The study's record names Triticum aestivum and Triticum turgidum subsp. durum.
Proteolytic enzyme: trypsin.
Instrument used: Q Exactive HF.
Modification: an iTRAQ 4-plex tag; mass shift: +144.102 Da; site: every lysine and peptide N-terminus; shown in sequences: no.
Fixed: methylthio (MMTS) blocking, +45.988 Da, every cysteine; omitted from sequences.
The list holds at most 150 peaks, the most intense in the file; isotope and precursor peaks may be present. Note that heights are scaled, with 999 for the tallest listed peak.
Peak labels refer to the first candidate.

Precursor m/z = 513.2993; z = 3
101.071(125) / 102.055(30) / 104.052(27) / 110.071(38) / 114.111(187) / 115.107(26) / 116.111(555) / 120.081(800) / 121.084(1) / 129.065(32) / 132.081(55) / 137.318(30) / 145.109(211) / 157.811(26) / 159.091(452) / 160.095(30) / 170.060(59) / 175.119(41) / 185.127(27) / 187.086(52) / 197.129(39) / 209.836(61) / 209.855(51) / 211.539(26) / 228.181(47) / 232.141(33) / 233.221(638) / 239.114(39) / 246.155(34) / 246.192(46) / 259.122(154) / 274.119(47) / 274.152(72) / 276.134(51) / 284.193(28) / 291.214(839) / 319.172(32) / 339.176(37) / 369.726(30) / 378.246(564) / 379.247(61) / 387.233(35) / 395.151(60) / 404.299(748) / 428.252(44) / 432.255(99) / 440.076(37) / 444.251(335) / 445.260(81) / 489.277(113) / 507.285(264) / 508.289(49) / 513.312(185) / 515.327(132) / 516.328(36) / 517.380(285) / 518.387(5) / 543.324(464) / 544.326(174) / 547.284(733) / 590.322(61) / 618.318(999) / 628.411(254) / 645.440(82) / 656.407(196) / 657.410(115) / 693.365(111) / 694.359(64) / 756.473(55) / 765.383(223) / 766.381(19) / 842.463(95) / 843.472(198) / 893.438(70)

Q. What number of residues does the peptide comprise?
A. Number of residues: 11.

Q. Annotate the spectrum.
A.
b5 618.318
y1 291.214
immonium F 120.081
y2 404.299
b4 547.284
reporter 116.111
y3 517.380
y4-NH3 628.411
b6 765.383
intact tag 145.109
reporter 114.111
immonium Q 101.071
b3 432.255
y4 645.440
b7 893.438
a5 590.322
y5-NH3 756.473
internal FQ 276.134
b1 232.141
b2 319.172
reporter 115.107
b6 13C 766.381
y3 13C 518.387
immonium F 13C 121.084

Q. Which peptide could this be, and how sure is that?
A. SSLDAFQQILK (confidence 0.99)
Probably co-isolated: ELGVLADWESK, charge 3, m/z 512.28; its peaks: y2 378.246, b2 387.233, y3 507.285, b4 543.324, b5 656.407, y4 693.365